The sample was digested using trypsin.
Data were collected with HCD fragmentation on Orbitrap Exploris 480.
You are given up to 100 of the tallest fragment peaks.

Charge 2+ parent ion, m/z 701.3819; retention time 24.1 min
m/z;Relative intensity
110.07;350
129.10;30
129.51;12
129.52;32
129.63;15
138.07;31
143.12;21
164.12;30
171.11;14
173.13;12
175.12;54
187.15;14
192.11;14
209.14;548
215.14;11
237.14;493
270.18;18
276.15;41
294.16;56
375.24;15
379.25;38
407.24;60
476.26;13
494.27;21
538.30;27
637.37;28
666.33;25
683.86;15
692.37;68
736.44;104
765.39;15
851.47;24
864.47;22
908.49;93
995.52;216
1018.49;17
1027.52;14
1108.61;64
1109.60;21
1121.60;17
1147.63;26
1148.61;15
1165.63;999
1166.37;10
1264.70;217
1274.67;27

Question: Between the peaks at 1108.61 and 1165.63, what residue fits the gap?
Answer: The separation is 57.02, consistent with glycine (G) at residue mass 57.02.

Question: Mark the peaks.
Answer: y(1) at 175.12 | y(3) at 375.24 | y(4) at 538.30 | y(5) at 637.37 | y(6) at 736.44 | y(7) at 851.47 | y(8) at 908.49 | y(9) at 995.52 | y(10) at 1108.61 | y(11) at 1165.63 | y(12) at 1264.70 | b(2) at 237.14 | b(3) at 294.16 | b(4) at 407.24 | b(5) at 494.27 | b(7) at 666.33 | b(8) at 765.39 | b(9) at 864.47 | b(10) at 1027.52 | y(11)-H2O at 1147.63 | y(11)-NH3 at 1148.61 | b(5)-H2O at 476.26 | a(2) at 209.14 | a(4) at 379.25 | prec-H2O++ at 692.37 | internal-GL-CO at 143.12 | internal-GL at 171.11 | internal-VGL at 270.18 | imm(H) at 110.07

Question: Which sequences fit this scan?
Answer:
- HVGLSGDVVYTVR, probability 99%

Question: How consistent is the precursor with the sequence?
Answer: The mass error is +5.7 ppm, as the calculated m/z is 701.3779.

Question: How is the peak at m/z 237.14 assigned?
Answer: m/z 237.14 is assigned as b(2), that is, the first 2 residues (HV), charge 1+.

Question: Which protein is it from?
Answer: Dissimilatory-type sulfite reductase subunit beta (dsrB, A0A4P6HUH6, Solidesulfovibrio carbinolicus), residues 54 to 66.